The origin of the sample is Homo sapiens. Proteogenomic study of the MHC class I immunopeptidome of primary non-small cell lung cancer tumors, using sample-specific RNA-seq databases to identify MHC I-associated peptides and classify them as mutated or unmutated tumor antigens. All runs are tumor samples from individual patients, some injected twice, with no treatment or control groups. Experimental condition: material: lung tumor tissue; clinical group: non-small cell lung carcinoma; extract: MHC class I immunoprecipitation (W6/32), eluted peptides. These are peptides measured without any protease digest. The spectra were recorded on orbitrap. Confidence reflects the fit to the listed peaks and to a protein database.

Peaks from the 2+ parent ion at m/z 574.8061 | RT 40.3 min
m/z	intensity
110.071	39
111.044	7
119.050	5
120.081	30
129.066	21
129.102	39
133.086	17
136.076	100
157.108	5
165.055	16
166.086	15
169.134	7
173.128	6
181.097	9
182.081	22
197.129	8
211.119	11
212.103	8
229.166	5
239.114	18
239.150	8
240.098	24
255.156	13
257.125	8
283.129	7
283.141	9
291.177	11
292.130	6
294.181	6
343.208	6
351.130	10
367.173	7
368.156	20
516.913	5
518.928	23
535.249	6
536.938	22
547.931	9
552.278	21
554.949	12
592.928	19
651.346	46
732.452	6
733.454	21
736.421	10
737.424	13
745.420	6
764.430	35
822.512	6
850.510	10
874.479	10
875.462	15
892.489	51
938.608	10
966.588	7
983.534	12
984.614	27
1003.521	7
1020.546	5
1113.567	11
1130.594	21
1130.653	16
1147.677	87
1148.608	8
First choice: QQQIVRETF - high, 99%
Modified residues: none; Formula: C50H81N15O16; Monoisotopic mass: 1147.5986 Da; Mass error: -0.8 ppm; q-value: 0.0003; From protein: AP-3 complex subunit sigma-2 (AP3S2, P59780); Position in protein: 28-36; Organism: Homo sapiens
Fragment assignments:
120.081: F immonium
166.086: y1
239.114: b2-18
240.098: b2-17
257.125: b2
367.173: b3-18
368.156: b3-17
535.249: y4-17
552.278: y4
651.346: y5
764.430: y6
874.479: y7-18
875.462: y7-17
892.489: y7
983.534: b8
1003.521: y8-17
1020.546: y8
1148.608: p